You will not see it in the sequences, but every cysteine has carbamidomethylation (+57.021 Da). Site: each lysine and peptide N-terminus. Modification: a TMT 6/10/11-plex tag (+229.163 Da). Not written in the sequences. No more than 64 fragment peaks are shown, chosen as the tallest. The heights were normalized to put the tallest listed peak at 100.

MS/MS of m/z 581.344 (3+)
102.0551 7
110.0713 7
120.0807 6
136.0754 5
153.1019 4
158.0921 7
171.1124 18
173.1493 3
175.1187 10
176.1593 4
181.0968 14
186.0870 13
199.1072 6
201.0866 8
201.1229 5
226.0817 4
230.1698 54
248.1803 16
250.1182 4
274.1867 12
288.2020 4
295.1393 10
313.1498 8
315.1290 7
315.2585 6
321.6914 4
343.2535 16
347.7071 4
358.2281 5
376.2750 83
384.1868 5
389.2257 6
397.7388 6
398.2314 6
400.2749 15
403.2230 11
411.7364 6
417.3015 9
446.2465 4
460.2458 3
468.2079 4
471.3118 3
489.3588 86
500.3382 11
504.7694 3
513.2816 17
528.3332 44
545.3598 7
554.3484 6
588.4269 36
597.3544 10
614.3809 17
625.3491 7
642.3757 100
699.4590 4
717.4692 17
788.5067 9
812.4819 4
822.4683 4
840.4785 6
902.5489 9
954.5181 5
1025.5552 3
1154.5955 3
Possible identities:
  LGQNPTNAEVLK - 99%
Chemical formula: C71[13C]8H134N18[15N]2O23; Calculated monoisotopic mass: 1741.0140 Da; Bonds covered: 10 of 11; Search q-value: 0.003; Cleavage: one end was not made by the enzyme
Ion assignments:
imm(E): 102.0551
int. GQ-CO: 158.0921
int. PT-CO: 171.1124
int. PT-H2O: 181.0968
int. GQ: 186.0870
int. PT: 199.1072
int. AE: 201.0866
cleaved tag: 230.1698
int. NPT-H2O: 295.1393
int. NPT: 313.1498
int. NAE: 315.1290
a(1): 315.2585
b(1): 343.2535
y(1): 376.2750
int. PTNA: 384.1868
b(2): 400.2749
y(2): 489.3588
a(3): 500.3382
b(3): 528.3332
y(3): 588.4269
a(4): 614.3809
b(4)-NH3: 625.3491
b(4): 642.3757
y(4)-H2O: 699.4590
y(4): 717.4692
y(5): 788.5067
a(6): 812.4819
b(6)-H2O: 822.4683
b(6): 840.4785
y(6): 902.5489
b(7): 954.5181
b(8): 1025.5552
b(9): 1154.5955

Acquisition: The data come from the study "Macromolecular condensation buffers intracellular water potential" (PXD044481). Source organism: Mus musculus. The sample was digested using trypsin. Data were collected with HCD fragmentation on Q Exactive.